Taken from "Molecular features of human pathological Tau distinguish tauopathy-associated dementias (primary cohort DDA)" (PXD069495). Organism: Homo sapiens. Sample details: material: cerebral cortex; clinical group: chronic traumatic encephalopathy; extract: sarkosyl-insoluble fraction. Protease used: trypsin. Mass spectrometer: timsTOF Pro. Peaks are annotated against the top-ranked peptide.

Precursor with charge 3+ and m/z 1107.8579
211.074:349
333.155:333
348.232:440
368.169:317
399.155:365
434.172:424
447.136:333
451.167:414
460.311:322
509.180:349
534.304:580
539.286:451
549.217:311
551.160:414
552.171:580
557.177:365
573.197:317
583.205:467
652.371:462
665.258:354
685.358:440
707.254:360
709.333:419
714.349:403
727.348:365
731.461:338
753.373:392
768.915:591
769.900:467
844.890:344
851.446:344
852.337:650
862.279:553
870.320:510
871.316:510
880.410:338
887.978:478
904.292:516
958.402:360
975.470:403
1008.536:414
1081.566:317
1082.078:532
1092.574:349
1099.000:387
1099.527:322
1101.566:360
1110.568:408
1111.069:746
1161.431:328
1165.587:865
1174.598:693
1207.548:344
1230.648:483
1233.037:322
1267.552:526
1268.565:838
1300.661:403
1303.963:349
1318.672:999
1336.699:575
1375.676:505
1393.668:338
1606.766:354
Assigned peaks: 460.311 -> y4+ | 731.461 -> y7+ +GTL | 1081.566 -> y22++ | 1230.648 -> y25++ +LQG | 399.155 -> b4+ | 573.197 -> b5+ +C(pam) | 862.279 -> b7+ +DC(pam) | 1318.672 -> y15-NH3+ | 1101.566 -> y23-NH3++ | 1165.587 -> y24-NH3++
Call: (pyro)-EAESC(pam)DC(pam)LQGFQLTHSLGGGTGSGMGTLLISK
Confidence: less likely
Runners-up: (pyro)-EAESC(pam)DC(pam)LQGFQLTHSLGGGTGSGMGTLLLSK (less likely)
Mass alone cannot separate the I and L versions.
Measured neutral mass: 3320.552 Da